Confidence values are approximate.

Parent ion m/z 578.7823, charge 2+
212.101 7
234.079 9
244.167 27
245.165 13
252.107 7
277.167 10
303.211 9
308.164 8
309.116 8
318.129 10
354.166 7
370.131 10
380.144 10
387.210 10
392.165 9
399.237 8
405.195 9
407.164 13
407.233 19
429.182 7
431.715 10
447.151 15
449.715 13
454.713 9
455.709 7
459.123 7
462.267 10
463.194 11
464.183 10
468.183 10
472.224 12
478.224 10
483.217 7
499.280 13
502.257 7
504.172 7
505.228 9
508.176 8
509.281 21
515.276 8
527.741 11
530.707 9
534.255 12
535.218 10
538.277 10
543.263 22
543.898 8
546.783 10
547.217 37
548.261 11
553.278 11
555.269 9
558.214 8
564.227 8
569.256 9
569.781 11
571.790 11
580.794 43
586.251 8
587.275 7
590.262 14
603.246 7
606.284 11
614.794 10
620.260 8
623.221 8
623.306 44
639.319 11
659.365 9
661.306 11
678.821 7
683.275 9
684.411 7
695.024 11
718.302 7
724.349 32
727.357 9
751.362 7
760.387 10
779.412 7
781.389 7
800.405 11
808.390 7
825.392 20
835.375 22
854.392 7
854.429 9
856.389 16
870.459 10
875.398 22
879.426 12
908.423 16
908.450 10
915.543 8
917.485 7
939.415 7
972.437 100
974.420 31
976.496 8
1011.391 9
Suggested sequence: AIM(+15.99)TTDTYPK - 99%
Theoretical neutral mass: 1155.5482 Da; Matched intensity: 27%; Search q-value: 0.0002; Source protein: Arginine biosynthesis bifunctional protein ArgJ (argJ, Q57AV8); Position in protein: 155-164; Measured neutral mass: 1155.550 Da
What each peak is:
m/z 244.167: y2
m/z 407.233: y3
m/z 623.306: y5
m/z 724.349: y6
m/z 825.392: y7
m/z 972.437: y8
m/z 543.263: y9^2+
m/z 534.255: b5
m/z 606.284: y5-17
m/z 354.166: y6-17^2+
m/z 546.783: p-64^2+
m/z 569.781: p-18^2+
m/z 318.129: internal TTD
m/z 380.144: internal DTY

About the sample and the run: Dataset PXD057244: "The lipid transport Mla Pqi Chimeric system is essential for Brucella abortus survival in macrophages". This one is from Brucella abortus. Conditions of this sample: material: cell lysate; extract: Strep-tag affinity pull-down of MpcA (MagStrep XT beads). Protein digestion was performed with trypsin. Analysis was carried out on timsTOF Pro.